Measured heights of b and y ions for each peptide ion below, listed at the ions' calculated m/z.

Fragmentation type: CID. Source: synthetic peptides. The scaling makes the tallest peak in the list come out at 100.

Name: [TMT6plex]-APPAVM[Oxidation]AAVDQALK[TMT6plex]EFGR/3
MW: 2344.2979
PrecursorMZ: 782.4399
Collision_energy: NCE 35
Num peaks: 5
301.207 33 b1+
589.348 67 y8++
984.055 17 b15++
1023.056 100 y17++
1168.623 17 b10+

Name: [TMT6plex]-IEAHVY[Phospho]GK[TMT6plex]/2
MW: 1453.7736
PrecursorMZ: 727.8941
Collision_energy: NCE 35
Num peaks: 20
340.700 1 b4++
343.254 32 b1+
376.276 18 y1+
388.201 2 y4++
433.297 24 y2+
456.731 7 y5++
472.297 90 b2+
492.249 6 y6++
511.749 2 b6++
543.334 63 b3+
556.771 2 y7++
676.327 58 y3+
680.393 100 b4+
775.395 56 y4+
779.461 53 b5+
912.454 68 y5+
983.491 72 y6+
1022.491 13 b6+
1079.512 9 b7+
1112.534 11 y7+

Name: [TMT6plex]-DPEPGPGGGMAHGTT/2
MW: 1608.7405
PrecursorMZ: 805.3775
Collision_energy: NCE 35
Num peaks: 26
345.197 79 b1+
415.194 15 y4+
442.250 3 b2+
486.231 6 y5+
571.292 98 b3+
617.271 2 y6+
666.814 100 b12++
668.345 6 b4+
674.293 4 y7+
695.325 77 b13++
725.367 22 b5+
731.314 20 y8+
745.848 98 b14++
788.336 15 y9+
822.419 2 b6+
879.441 9 b7+
885.388 13 y10+
936.462 9 b8+
942.410 4 y11+
993.484 16 b9+
1039.463 78 y12+
1124.524 37 b10+
1168.505 4 y13+
1195.562 95 b11+
1265.558 69 y14+
1332.620 2 b12+

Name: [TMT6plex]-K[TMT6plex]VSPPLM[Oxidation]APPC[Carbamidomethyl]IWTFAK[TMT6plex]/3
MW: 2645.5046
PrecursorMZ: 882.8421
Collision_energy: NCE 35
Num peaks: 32
343.752 2 b2++
376.276 17 y1+
387.268 6 b3++
441.258 2 y5++
447.313 15 y2+
540.863 17 b6++
587.428 6 b1+
594.381 23 y3+
614.380 31 b7++
626.341 6 y8++
649.899 62 b8++
674.868 100 y9++
686.497 8 b2+
695.429 31 y4+
698.425 12 b9++
773.529 23 b3+
826.967 10 b11++
840.446 6 y12++
870.581 4 b4+
937.499 25 y14++
976.549 15 b13++
994.592 12 y6+
1027.073 4 b14++
1080.718 8 b6+
1100.607 6 b15++
1136.125 10 b16++
1154.623 4 y7+
1227.754 17 b7+
1251.676 21 y8+
1298.791 63 b8+
1348.729 35 y9+
1419.766 8 y10+

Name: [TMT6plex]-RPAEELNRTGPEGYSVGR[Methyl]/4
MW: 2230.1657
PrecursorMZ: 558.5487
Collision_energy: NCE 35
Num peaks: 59
189.135 6 y1+
193.639 6 b1++
242.166 2 b2++
246.156 8 y2+
277.684 2 b3++
298.164 2 y5++
342.206 31 b4++
345.224 15 y3+
386.271 7 b1+
398.207 6 y11+++
399.230 22 b8+++
406.727 35 b5++
432.257 56 y4+
432.912 12 b9+++
436.221 1 y12+++
439.722 10 y8++
451.919 10 b10+++
463.269 9 b6++
468.233 5 y9++
473.916 2 y13+++
483.324 3 b2+
484.270 12 b11+++
516.930 6 y14+++
518.757 3 y10++
520.290 12 b7++
527.284 100 b12+++
546.292 8 b13+++
554.361 12 b3+
583.624 2 y16+++
595.320 18 y5+
596.807 11 y11++
598.341 3 b8++
600.646 11 b14+++
615.974 6 y17+++
629.657 43 b15+++
648.865 10 b9++
652.341 78 y6+
653.829 47 y12++
662.680 14 b16+++
677.375 6 b10++
681.687 41 b17+++
683.404 2 b4+
710.371 65 y13++
774.892 47 y14++
781.384 16 y7+
790.423 6 b12++
812.446 3 b5+
818.934 11 b13++
839.413 12 y15++
874.932 5 y16++
878.437 9 y8+
900.466 5 b14++
923.458 13 y17++
925.530 3 b6+
935.458 29 y9+
943.982 11 b15++
993.516 1 b16++
1022.026 3 b17++
1036.506 7 y10+

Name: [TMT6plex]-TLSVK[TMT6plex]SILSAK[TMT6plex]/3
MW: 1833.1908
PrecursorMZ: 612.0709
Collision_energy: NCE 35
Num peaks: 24
188.642 1 y1++
331.218 8 b1+
376.276 18 y1+
424.276 1 y6++
444.302 7 b2+
447.313 18 y2+
494.334 30 b5++
531.334 9 b3+
534.345 45 y3+
537.850 31 b6++
594.392 100 b7++
630.402 4 b4+
647.429 66 y4+
650.934 66 b8++
652.439 12 y8++
694.450 22 b9++
695.955 25 y9++
729.968 8 b10++
752.497 24 y10++
760.513 11 y5+
847.545 15 y6+
987.660 1 b5+
1187.776 1 b7+
1300.860 1 b8+

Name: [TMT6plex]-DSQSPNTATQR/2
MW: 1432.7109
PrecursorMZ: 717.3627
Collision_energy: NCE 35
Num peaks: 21
288.659 3 y5++
303.178 11 y2+
345.197 78 b1+
404.225 28 y3+
432.229 11 b2+
475.262 36 y4+
545.268 8 y10++
560.288 69 b3+
576.310 19 y5+
647.320 89 b4+
690.353 19 y6+
744.373 8 b5+
787.406 67 y7+
858.415 36 b6+
874.438 47 y8+
959.463 28 b7+
1002.496 17 y9+
1030.500 31 b8+
1089.528 100 y10+
1131.548 28 b9+
1259.607 44 b10+

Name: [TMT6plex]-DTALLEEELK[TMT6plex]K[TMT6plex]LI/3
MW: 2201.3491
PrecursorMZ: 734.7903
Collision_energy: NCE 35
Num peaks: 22
345.197 27 b1+
446.245 17 b2+
480.355 17 y4++
517.282 27 b3+
536.897 50 y5++
601.418 47 y6++
602.444 37 y3+
630.366 43 b4+
665.939 100 y7++
743.450 40 b5+
787.002 40 y9++
800.964 37 b10++
843.544 23 y10++
872.493 60 b6+
879.063 23 y11++
929.587 57 y12++
959.702 37 y4+
979.592 7 b11++
1001.535 23 b7+
1130.578 23 b8+
1243.662 7 b9+
1459.914 3 y8+

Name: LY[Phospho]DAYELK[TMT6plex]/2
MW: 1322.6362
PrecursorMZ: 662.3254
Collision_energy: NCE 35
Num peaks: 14
357.121 13 b2+
376.276 100 y1+
472.148 50 b3+
484.269 1 y6++
489.360 80 y2+
543.185 47 b4+
605.783 6 y7++
618.402 74 y3+
706.248 31 b5+
781.466 54 y4+
835.291 35 b6+
852.503 39 y5+
948.375 51 b7+
967.530 21 y6+

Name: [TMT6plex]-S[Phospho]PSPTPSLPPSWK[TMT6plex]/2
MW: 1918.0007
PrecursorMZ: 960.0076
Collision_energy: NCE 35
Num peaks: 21
376.276 11 y1+
397.169 16 b1+
562.355 7 y2+
570.834 1 y8++
581.253 4 b3+
649.387 5 y3+
669.885 2 y10++
678.306 2 b4+
746.440 8 y4+
761.927 6 y12++
779.354 10 b5+
843.493 100 y5+
876.407 2 b6+
1043.609 2 y7+
1076.523 10 b8+
1140.661 36 y8+
1241.709 3 y9+
1338.762 28 y10+
1425.794 1 y11+
1522.847 32 y12+
1543.740 2 b12+

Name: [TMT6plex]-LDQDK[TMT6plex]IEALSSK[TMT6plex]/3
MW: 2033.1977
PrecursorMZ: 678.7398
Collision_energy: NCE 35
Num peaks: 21
343.254 7 b1+
376.276 7 y1+
458.281 40 b2+
463.308 12 y2+
529.816 16 b5++
550.340 30 y3+
586.340 29 b3+
650.879 50 b7++
663.424 15 y4+
667.426 100 y8++
686.398 21 b8++
701.367 53 b4+
724.940 5 y9++
734.461 27 y5+
742.940 35 b9++
786.456 13 b10++
788.969 59 y10++
829.972 2 b11++
846.483 20 y11++
863.504 14 y6+
976.588 7 y7+